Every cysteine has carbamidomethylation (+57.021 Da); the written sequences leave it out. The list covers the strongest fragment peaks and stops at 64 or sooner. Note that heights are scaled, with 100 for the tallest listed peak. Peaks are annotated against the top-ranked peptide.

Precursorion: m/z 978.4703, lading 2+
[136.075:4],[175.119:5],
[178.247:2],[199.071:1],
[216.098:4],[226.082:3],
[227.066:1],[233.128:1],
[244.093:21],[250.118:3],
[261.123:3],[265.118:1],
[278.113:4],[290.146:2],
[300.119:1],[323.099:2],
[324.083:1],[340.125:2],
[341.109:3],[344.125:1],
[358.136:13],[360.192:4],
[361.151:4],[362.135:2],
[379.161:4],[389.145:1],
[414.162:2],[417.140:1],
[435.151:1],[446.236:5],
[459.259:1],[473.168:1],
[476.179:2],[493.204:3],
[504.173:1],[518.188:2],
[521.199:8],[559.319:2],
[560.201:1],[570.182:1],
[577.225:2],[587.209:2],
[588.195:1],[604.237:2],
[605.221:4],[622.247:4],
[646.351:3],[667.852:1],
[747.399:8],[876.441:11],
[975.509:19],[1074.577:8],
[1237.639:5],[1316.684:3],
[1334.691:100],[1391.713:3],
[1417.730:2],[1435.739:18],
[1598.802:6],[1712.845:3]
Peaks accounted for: 1334.691 is y12 | 244.093 is b2 | 975.509 is y9 | 1435.739 is y13 | 358.136 is b3 | 876.441 is y8 | 1074.577 is y10 | 747.399 is y7 | 521.199 is b4 | 1598.802 is y14 | 175.119 is y1 | 1237.639 is y11 | 446.236 is y4 | 216.098 is a2 | 605.221 is b5-NH3 | 278.113 is internal NY | 622.247 is b5 | 136.075 is Imm-Y | 379.161 is internal NYT | 360.192 is internal PYV | 361.151 is internal NYT-H2O | 493.204 is a4 | 341.109 is b3-NH3 | 261.123 is internal PY | 250.118 is internal NY-CO | 646.351 is y6 | 1316.684 is y12-H2O | 226.082 is b2-H2O | 1712.845 is y15 | 604.237 is b5-H2O | 559.319 is y5 | 290.146 is y2 | 340.125 is b3-H2O | 1417.730 is y13-H2O | 233.128 is internal PY-CO | 667.852 is y12++ | 504.173 is b4-NH3 | 265.118 is internal YT | 227.066 is b2-NH3 | 459.259 is internal PYVV
Best match: NENYTPYVVETSIGVDR (99%)
Molecular formula: C85H130N22O31 | Calculated mass: 1954.9272 Da | Matched intensity: 90% | Backbone bonds with an ion: 14 of 16 | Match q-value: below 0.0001 | Protein match: Glycine--tRNA ligase (glyQS, A0A2G8IB27) | Position in protein: 362-378 | Protein's organism: Prevotella intermedia | Residues the ladder does not order: N1-E2, G14-V15

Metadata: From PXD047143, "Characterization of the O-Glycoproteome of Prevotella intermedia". Organism(s): Prevotella intermedia ATCC 25611 = DSM 20706. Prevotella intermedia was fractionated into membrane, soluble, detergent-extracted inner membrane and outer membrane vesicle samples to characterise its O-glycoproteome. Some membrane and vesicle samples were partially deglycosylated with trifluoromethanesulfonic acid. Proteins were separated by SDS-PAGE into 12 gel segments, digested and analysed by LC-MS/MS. Conditions of this sample: strain: ATCC 25611. Protease used: trypsin. Acquired on Orbitrap Fusion Lumos.